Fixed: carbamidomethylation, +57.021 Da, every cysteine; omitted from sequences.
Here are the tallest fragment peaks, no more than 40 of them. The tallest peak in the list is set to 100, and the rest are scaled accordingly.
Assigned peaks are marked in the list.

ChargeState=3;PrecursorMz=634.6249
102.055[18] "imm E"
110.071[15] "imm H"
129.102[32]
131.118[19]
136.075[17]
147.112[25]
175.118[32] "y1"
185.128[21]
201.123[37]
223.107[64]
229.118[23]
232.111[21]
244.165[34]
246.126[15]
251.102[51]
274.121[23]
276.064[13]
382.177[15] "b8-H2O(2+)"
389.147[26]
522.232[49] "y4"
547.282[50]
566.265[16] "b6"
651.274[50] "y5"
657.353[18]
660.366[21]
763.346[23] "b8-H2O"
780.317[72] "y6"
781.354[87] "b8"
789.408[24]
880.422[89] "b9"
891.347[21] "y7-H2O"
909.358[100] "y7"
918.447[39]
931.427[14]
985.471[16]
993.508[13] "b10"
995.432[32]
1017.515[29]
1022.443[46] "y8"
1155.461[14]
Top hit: ATANHASQVLEEESMER, very strong
Mods: none | Molecular formula: C76H124N24O31S | Calculated monoisotopic mass: 1900.8585 Da | Error: -3.0 ppm | Observed mass: 1900.853 Da | Residues whose order the peaks leave open: A1-A6, S7-Q8, S14-E16

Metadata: Material from Actinia fragacea was analysed. Conditions of this sample: material: nematocysts; extract: SDT buffer protein extract, trypsin digest. Enzymatic digestion was performed using trypsin. MS used: Q Exactive HF.